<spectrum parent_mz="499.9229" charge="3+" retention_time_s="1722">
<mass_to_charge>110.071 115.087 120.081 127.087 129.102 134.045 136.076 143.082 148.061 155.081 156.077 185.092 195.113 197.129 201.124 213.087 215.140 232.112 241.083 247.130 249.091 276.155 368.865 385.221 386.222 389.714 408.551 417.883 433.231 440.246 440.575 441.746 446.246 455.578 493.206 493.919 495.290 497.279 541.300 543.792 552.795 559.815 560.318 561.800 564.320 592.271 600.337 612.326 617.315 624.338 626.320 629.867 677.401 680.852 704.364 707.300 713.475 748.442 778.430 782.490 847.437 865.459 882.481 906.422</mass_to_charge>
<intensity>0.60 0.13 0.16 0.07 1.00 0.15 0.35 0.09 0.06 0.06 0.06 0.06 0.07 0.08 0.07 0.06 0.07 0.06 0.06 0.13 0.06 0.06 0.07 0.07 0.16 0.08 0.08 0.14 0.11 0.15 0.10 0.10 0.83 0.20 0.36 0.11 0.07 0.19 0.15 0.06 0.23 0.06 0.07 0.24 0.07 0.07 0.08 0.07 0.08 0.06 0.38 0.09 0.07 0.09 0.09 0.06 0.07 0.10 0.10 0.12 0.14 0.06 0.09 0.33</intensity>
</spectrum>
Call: HERLLESKEELD
Confidence: 0.99
PTMs: none | Elemental formula: C63H104N18O24 | Mass error: -0.1 ppm | Share of listed intensity explained: 29% | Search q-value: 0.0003 | Order taken from the database: E2-E6
Fragment matches: 134.045 (y1); 247.130 (y2); 680.852 (y11++); 778.430 (b6); 389.714 (b6++); 865.459 (b7); 433.231 (b7++); 497.279 (b8++); 561.800 (b9++); 626.320 (b10++); 847.437 (b7-H2O); 552.795 (b9-H2O++); 617.315 (b10-H2O++); 493.919 (p-H2O+++); 110.071 (H immonium)
Apparently also in the isolation window: KPDVTYSDVGGCKE (3+, m/z 499.90): 148.061 (y1); 276.155 (y2); 493.206 (y5); 541.300 (b5); 704.364 (b6); 707.300 (y7); 906.422 (b8)

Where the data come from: The study's record names Escherichia coli and Homo sapiens. Sample details: strain: A549; material: cells. A protease was not used on the sample before the peptides were measured. MS2 spectra: HCD, acquired on Orbitrap Exploris 480.